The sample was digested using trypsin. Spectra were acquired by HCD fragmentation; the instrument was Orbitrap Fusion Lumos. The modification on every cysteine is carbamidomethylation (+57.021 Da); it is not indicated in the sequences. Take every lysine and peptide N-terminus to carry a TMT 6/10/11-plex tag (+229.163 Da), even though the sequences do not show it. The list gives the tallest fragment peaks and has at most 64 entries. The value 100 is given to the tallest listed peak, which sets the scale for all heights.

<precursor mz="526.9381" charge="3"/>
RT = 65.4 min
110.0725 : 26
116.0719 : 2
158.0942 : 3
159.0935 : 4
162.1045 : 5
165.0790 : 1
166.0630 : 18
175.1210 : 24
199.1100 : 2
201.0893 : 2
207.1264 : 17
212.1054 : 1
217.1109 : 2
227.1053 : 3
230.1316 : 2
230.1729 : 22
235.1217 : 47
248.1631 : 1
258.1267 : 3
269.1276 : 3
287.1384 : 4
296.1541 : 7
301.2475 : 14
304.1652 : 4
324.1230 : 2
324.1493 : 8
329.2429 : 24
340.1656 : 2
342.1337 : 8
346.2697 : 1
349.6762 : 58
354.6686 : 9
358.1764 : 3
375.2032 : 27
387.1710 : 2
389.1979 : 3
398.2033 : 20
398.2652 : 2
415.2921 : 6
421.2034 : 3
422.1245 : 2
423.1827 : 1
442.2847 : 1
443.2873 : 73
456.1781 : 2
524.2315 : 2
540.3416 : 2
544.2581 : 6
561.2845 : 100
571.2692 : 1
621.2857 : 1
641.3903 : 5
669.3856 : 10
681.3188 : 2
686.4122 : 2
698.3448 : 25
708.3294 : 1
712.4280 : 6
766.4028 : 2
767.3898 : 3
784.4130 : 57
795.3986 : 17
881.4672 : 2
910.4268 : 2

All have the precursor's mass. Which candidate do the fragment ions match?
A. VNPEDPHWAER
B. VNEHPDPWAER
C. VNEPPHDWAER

It's A: VNPEDPHWAER.

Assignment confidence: 0.99
Explained peaks:
175.1210: y1
304.1652: y2
375.2032: y3
561.2845: y4
698.3448: y5
349.6762: y5²⁺
795.3986: y6
398.2033: y6²⁺
910.4268: y7
329.2429: b1
443.2873: b2
540.3416: b3
669.3856: b4
784.4130: b5
881.4672: b6
158.0942: y1-NH3
287.1384: y2-NH3
358.1764: y3-NH3
544.2581: y4-NH3
681.3188: y5-NH3
389.1979: y6-H2O²⁺
766.4028: b5-H2O
767.3898: b5-NH3
301.2475: a1
415.2921: a2
641.3903: a4
199.1100: internal PE-CO
201.0893: internal AE
207.1264: internal PH-CO
212.1054: internal NP
227.1053: internal PE
230.1316: internal WA-CO
235.1217: internal PH
258.1267: internal WA
296.1541: internal HW-CO
324.1230: internal PED-H2O
324.1493: internal HW
342.1337: internal PED
387.1710: internal WAE
421.2034: internal PHW
456.1781: internal NPED
524.2315: internal HWAE
621.2857: internal PHWAE
110.0725: imm H
159.0935: imm W
230.1729: whole tag